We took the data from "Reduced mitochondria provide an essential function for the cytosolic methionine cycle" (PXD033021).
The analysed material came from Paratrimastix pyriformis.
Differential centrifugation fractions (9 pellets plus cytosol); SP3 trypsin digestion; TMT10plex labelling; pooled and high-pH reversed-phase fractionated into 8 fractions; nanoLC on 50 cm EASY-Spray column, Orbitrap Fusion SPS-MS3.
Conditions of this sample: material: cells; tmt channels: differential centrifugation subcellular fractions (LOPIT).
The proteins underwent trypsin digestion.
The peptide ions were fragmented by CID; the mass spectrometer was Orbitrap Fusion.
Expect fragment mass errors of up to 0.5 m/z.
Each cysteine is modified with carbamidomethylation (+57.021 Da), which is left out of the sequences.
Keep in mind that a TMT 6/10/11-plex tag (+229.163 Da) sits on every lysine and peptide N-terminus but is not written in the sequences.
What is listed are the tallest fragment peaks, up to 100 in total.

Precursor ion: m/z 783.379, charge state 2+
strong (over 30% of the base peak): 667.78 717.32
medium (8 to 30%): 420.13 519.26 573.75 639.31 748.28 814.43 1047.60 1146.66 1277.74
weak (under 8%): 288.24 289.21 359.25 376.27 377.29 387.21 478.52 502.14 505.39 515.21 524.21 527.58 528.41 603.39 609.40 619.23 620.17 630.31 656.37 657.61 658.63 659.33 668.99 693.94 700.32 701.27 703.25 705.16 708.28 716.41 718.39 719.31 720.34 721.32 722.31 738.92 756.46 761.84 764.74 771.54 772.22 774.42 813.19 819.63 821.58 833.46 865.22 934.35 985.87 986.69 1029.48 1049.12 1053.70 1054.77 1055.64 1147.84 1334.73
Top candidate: DVCDNTIVMGVN
Confidence: firm
Modifications: only the fixed ones
Molecular formula: C61[13C]4H109N16[15N]O23S2
Theoretical neutral mass: 1564.7428 Da
Intensity explained: 20%
Protein: Glyceraldehyde-3-phosphate dehydrogenase (GAPDH3, A0SNX1)
Location: 140-151
Organism: Paratrimastix pyriformis
Observed mass: 1564.743 Da
Termini: one end was not made by the enzyme
Stretches of unproven order: D1-I7, V11-N12
Assigned peaks:
289.21: y3
420.13: y4
519.26: y5
716.41: y7-NH3
774.42: precursor-H2O^2+
1047.60: b7
1146.66: b8
1147.84: b8 M+1
1277.74: b9
1334.73: b10